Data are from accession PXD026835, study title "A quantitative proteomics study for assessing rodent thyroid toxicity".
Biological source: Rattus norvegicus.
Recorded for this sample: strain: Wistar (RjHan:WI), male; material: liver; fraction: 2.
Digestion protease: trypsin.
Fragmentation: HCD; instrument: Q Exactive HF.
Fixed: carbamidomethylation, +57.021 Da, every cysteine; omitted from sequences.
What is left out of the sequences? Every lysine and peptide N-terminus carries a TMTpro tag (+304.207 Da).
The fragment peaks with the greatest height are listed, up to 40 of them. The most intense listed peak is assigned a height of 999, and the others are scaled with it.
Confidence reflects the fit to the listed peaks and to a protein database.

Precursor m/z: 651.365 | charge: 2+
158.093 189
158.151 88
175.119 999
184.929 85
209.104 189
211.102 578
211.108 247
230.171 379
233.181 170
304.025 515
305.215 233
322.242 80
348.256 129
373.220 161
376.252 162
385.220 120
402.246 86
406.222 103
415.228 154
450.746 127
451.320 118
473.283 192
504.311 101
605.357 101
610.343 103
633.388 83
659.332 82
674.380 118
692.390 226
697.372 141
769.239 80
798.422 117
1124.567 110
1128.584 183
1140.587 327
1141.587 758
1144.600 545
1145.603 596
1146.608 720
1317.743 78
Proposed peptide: AQTSHANLR
P(correct): 99%
Chemical formula: C48[13C]7H93N17[15N]2O17
Calculated monoisotopic mass: 1300.7172 Da
Explained intensity: 36%
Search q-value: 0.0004
Protein match: Ribosome-binding protein 1 (Rrbp1, F1M853)
Species: Rattus norvegicus
Order not fixed by the main ion series: N7-L8
Matched peaks: y1-NH3 (158.093), y1 (175.119), whole tag (305.215), a1 (348.256), b1 (376.252), y3-NH3 (385.220), y3 (402.246), b5-H2O^2+ (406.222), b5^2+ (415.228), b6^2+ (450.746), y4 (473.283), b2 (504.311), b3 (605.357), y5 (610.343), b4-H2O (674.380), b4 (692.390), y6 (697.372), y7 (798.422)